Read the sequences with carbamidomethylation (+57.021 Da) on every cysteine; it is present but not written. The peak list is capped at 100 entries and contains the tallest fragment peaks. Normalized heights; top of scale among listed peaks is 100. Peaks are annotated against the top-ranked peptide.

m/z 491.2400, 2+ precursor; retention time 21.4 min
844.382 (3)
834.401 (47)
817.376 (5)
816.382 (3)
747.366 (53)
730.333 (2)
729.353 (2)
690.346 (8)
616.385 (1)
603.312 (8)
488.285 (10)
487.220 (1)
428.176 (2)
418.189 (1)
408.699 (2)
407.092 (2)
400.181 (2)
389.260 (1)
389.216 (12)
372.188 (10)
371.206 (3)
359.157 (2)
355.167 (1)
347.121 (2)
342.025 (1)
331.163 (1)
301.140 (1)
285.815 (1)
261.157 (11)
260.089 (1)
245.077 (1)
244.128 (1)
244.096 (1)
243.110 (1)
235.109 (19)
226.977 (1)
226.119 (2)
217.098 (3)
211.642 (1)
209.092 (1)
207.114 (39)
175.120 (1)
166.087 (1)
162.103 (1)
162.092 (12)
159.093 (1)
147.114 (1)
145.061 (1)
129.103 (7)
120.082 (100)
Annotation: y1+ +K at 147.114; y2+ +N at 261.157; y3+ +Q at 389.216; y4+ +V at 488.285; y5+ +D at 603.312; y6+ +S at 690.346; y7+ +G at 747.366; y8+ +S at 834.401; b2+ +FS at 235.109; y1-H2O+ at 129.103; y2-NH3+ at 244.128; y3-H2O+ at 371.206; y3-NH3+ at 372.188; y7-H2O+ at 729.353; y7-NH3+ at 730.333; y8-H2O+ at 816.382; y8-NH3+ at 817.376; y8-H2O++ at 408.699; b2-H2O+ at 217.098; a2+ at 207.114; internal SG at 145.061; internal QN at 243.110; internal GSD at 260.089; internal SGSD at 347.121; internal GSDV at 359.157; imm F at 120.082
Rank 1: FSGSDVQNK
How sure: near certain, 99%
Lower-ranked matches: -
Matched intensity: 89%
Bonds covered: 8 of 8
Protein: Sorting nexin-8 (SNX8, Q9Y5X2)
Protein's organism: Homo sapiens
Observed mass: 980.465 Da
Stretches of unproven order: none

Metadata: The material is from Homo sapiens. Peptide fragmentation: HCD.